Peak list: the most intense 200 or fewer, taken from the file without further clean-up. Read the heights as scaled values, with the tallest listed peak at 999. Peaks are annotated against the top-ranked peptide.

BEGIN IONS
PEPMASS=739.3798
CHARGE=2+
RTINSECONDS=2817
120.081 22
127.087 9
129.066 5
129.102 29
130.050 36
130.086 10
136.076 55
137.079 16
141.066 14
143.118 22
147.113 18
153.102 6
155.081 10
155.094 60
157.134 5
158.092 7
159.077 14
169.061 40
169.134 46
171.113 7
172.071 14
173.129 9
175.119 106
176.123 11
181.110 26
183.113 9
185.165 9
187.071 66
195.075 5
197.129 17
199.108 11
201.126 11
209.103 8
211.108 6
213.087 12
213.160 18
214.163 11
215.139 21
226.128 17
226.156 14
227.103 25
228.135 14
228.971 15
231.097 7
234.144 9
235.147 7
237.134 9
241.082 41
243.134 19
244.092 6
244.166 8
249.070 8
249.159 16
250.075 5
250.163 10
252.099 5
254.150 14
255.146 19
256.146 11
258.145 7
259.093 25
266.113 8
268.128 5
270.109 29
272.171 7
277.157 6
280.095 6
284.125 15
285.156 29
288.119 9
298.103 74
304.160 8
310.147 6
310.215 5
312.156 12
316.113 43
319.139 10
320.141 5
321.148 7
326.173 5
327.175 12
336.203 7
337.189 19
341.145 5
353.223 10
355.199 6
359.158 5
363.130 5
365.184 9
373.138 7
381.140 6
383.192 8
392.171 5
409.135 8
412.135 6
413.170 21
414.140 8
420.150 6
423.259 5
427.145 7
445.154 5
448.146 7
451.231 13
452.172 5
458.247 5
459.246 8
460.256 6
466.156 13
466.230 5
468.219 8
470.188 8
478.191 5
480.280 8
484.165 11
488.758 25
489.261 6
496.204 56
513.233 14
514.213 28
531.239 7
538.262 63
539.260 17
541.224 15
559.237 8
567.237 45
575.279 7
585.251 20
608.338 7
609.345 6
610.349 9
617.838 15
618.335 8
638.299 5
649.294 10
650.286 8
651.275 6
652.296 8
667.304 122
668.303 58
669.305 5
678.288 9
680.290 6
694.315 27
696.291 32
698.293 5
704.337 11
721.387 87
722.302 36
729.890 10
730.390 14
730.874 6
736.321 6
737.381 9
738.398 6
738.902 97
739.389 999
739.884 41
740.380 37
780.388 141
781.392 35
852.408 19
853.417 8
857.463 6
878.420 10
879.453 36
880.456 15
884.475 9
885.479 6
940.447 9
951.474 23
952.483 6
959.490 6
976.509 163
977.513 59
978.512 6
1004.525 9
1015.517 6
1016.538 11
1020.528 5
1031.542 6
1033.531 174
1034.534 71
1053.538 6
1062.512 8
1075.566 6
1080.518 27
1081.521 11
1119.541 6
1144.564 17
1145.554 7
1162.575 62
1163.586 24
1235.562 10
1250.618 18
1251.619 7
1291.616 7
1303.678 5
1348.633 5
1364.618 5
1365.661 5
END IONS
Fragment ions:
147.113	y1
423.259	y3
480.280	y4
608.338	y5
737.381	y6
852.408	y7
951.474	y8
1080.518	y9
1250.618	y11
228.135	b2
285.156	b3
129.102	y1-H2O
130.086	y1-NH3
1062.512	y9-H2O
211.108	b2-NH3
268.128	b3-NH3
730.874	precursor-NH3²⁺
136.076	imm. Y
137.079	imm. Y+i
853.417	y7+i
952.483	y8+i
1081.521	y9+i
1251.619	y11+i
Best hit: INGLEVDEQGYIK
Certainty: highly likely, 90%
Alternative assignments: n/a
Modified residues: none
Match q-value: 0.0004
Observed mass: 1476.745 Da

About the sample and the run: Recorded for this sample: organism: Metallosphaera javensis; material: whole cells; treatment: none (host monoculture). The protease here was trypsin. Instrument: Orbitrap Exploris 480; fragmentation: HCD.